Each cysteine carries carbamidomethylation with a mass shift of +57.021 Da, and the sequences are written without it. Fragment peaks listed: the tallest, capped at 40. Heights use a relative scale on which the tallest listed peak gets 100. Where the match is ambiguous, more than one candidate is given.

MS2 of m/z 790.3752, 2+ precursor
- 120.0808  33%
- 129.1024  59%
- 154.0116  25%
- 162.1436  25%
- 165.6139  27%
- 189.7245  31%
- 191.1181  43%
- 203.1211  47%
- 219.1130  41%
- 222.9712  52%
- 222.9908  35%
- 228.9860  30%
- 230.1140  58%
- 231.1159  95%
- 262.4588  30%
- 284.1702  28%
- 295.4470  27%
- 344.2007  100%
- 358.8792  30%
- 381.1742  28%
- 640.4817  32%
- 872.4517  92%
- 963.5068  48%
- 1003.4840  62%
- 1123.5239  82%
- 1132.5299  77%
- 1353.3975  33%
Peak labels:
| m/z | ion |
|---|---|
| 284.1702 | y2 |
| 872.4517 | y8 |
| 1003.4840 | y9 |
| 1132.5299 | y10 |
| 219.1130 | b2 |
| 129.1024 | y1-H2O |
| 191.1181 | a2 |
| 120.0808 | F immonium |
Leading candidate: AFTQEMSSVVESHK
P(correct): 0.90
Modifications: none
Monoisotopic mass: 1578.7348 Da
Precursor mass error: +0.7 ppm
Intensity explained: 34%
Cleavages seen: 5 of 13
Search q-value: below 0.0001
Protein: Putative adenylate/guanylate cyclase (NVIE_000190, A0A060HKT8)
Neutral mass: 1578.736 Da
Residues whose order the peaks leave open: A1-F2, T3-Q4, S7-S12, H13-K14

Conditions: Sample source (organism): Nitrososphaera viennensis EN76. Experimental condition: strain: EN76; material: cells; treatment: copper limitation (TETA chelator); time: 13 days; extract: TRIzol protein extract. Digested with trypsin. Instrument used: Q Exactive Plus. The software merged each recognised isotope cluster into one peak at charge 1.